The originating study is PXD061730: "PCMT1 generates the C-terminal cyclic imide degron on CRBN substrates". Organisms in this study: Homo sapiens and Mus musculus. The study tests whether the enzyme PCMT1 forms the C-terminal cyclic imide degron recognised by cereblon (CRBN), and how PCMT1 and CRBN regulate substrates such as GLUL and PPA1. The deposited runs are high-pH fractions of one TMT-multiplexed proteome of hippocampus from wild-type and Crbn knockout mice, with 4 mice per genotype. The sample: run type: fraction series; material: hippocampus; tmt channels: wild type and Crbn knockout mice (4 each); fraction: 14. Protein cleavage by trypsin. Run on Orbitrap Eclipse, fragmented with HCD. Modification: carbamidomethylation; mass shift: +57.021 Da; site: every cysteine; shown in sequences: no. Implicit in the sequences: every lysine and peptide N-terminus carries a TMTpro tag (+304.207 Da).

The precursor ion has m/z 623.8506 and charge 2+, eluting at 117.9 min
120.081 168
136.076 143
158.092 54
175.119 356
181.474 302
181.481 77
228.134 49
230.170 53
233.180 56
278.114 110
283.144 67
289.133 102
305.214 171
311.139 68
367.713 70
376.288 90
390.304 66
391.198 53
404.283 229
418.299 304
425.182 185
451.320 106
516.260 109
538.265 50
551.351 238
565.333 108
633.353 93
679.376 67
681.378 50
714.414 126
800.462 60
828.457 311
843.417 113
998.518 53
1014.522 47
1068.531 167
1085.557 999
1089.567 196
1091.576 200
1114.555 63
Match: VFYNIMR (confident, 99%)
Modified residues: only the fixed ones
Mass error: +0.2 ppm
Share of listed intensity explained: 43%
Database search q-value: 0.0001
Precursor neutral mass: 1245.687 Da
Annotated peaks:
imm F	120.081
imm Y	136.076
y1-NH3	158.092
y1	175.119
y2-NH3	289.133
cleaved tag	305.214
a1	376.288
YNI internal	391.198
b1	404.283
FYN internal	425.182
y4-NH3	516.260
FYNI internal	538.265
b2	551.351
b3	714.414
a4	800.462
b4	828.457
y6	843.417